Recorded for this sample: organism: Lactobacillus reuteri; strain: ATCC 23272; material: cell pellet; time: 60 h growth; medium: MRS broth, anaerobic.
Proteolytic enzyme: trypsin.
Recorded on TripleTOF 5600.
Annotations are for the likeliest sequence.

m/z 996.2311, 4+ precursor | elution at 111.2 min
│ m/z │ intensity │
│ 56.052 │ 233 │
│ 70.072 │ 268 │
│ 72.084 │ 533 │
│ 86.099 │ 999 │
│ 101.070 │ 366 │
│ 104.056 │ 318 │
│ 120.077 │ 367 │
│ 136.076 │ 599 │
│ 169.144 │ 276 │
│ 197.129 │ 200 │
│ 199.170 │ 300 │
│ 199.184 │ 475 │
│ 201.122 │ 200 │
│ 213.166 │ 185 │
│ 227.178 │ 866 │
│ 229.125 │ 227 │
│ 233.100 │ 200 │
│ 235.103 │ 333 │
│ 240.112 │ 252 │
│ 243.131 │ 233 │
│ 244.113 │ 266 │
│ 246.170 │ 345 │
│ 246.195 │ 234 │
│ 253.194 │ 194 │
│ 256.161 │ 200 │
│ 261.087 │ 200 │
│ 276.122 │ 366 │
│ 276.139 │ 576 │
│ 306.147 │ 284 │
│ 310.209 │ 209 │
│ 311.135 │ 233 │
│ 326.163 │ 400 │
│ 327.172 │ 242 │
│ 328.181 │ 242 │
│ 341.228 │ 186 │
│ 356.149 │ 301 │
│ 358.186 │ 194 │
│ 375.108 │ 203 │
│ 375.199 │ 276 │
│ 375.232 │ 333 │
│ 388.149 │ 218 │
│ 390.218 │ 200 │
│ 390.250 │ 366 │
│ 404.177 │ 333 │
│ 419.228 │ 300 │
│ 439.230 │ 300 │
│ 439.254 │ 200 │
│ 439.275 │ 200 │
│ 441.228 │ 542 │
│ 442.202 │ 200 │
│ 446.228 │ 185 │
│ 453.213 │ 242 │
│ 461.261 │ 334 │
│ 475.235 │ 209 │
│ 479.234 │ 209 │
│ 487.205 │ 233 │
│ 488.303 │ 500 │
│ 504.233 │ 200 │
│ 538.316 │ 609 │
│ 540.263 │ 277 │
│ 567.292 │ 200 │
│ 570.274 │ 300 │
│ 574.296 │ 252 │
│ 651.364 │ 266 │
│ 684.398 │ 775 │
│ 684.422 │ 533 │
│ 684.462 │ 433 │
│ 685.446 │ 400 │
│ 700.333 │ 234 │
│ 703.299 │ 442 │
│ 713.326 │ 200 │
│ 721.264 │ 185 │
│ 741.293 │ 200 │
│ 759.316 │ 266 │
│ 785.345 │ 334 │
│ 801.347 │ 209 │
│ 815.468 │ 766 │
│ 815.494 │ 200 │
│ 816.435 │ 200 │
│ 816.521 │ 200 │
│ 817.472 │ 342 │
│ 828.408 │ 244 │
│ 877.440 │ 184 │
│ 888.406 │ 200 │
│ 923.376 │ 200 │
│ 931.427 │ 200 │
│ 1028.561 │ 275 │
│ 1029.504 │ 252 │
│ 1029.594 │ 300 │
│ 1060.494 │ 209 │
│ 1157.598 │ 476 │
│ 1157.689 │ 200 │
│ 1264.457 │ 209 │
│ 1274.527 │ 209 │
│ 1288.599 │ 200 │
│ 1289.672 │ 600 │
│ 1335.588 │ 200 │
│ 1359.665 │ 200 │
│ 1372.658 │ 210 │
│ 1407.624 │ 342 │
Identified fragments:
  72.084 imm. V
  86.099 imm. L/I
  101.070 imm. Q
  104.056 imm. M
  120.077 imm. F
  136.076 imm. Y
  199.184 a2
  227.178 b2
  246.170 y2
  306.147 internal YAA
  310.209 internal PVL
  326.163 internal PVE
  328.181 internal VEV
  358.186 y3-NH3
  375.199 internal VFQ
  375.232 y3
  390.250 b3
  419.228 internal LYAA
  439.254 internal PVLE
  442.202 internal NVMP
  453.213 internal YAAF
  461.261 b4
  488.303 y4
  504.233 internal EVFQ
  538.316 internal PVLEV
  574.296 b10-NH3²⁺
  684.422 y6
  815.468 y7
  1028.561 y9
  1060.494 b19²⁺
  1157.598 y10
  1288.599 y11
  1359.665 y12
Possible identities:
1) ILYAAFDEIKNETGNDPVEVFQEAMENVMPVLEVK [0.90]
Mods: none | Error: -11.9 ppm | Source protein: Small ribosomal subunit protein uS7 (rpsG, A0A1C1Z8P2) | Protein's organism: Limosilactobacillus reuteri | Measured neutral mass: 3980.895 Da | Order not fixed by the main ion series: A5-E19, V20-E23, N27-V28, P30-V31, V34-K35